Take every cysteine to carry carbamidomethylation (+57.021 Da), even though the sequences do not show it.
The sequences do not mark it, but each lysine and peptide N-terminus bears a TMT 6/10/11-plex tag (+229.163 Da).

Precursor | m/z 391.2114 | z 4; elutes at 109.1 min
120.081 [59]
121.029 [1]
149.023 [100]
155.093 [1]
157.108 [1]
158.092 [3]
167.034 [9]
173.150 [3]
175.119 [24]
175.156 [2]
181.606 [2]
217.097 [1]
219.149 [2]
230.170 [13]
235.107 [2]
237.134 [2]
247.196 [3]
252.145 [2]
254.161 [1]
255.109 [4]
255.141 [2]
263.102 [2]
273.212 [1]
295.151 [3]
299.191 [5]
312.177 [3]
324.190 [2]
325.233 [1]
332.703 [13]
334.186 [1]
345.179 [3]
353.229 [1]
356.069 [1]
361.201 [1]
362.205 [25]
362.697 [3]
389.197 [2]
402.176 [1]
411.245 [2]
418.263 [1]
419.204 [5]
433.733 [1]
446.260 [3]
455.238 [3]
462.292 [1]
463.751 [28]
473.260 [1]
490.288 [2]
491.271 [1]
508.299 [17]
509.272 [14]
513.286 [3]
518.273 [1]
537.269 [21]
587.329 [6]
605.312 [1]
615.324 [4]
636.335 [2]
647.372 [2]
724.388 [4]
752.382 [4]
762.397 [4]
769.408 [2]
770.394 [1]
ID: CFVFDRPVHR
How sure: 99%
Next best: none
Elemental formula: C68[13C]4H109N20[15N]O16S
Error: -1.4 ppm
Backbone bonds with an ion: 7 of 9
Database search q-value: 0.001
Source protein: Guanylate-binding protein 1 (GBP1, P32455)
Species: Homo sapiens
Peaks accounted for: 175.119: y1+, 312.177: y2+, 411.245: y3+, 508.299: y4+, 332.703: y5++, 463.751: y7++, 513.286: y8++, 537.269: b2+, 636.335: b3+, 157.108: y1-H2O+, 158.092: y1-NH3+, 295.151: y2-NH3+, 490.288: y4-H2O+, 491.271: y4-NH3+, 647.372: y5-NH3+, 324.190: y5-NH3++, 762.397: y6-NH3+, 455.238: y7-NH3++, 362.205: a1+, 509.272: a2+, 235.107: FD-CO internal, 237.134: VH internal, 254.161: RP internal, 263.102: FD internal, 334.186: PVH internal, 353.229: RPV internal, 419.204: FDR internal, 518.273: VFDR internal, 120.081: imm F, 230.170: intact tag

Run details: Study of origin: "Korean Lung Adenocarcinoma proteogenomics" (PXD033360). Sample organism: Homo sapiens. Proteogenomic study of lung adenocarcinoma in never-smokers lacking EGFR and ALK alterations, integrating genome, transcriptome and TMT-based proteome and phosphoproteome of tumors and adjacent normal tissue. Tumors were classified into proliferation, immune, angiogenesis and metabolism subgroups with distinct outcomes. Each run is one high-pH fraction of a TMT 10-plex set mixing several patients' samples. Conditions of this sample: material: lung tissue; clinical group: never-smoker lung adenocarcinoma without EGFR or ALK alteration; extract: tryptic peptides, high-pH reversed-phase fraction, global proteome; fraction: 12. Proteins were proteolysed with trypsin. Peptides were fragmented with HCD and the spectra were recorded on Q Exactive.